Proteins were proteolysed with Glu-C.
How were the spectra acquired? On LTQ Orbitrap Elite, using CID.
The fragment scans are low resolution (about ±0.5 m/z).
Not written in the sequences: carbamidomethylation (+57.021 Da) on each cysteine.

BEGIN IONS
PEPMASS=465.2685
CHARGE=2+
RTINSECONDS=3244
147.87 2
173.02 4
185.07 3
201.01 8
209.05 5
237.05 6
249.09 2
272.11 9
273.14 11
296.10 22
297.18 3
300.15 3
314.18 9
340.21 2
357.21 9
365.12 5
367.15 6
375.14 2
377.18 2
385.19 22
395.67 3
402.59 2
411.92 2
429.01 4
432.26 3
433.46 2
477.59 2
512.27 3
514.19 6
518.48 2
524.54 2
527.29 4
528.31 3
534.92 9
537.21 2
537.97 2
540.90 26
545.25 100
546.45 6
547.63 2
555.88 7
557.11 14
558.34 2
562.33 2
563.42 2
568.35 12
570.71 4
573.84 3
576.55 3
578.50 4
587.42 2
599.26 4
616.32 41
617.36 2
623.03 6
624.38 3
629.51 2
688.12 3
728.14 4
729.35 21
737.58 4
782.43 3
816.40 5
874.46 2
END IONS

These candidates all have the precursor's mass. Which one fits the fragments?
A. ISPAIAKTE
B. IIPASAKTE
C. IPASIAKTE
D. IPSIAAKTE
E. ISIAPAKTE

Select E (ISIAPAKTE).

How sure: confident, 99%
Fragment ions: 147.87 (y1), 173.02 (a2), 201.01 (b2), 249.09 (y2), 273.14 (y5^2), 296.10 (b3-H2O), 314.18 (b3), 357.21 (a4), 365.12 (y7^2), 367.15 (b4-H2O), 377.18 (y3), 385.19 (b4), 527.29 (y5-H2O), 545.25 (y5), 546.45 (y5 iso1), 599.26 (y6-NH3), 616.32 (y6), 617.36 (y6 iso1), 729.35 (y7), 782.43 (b8), 816.40 (y8)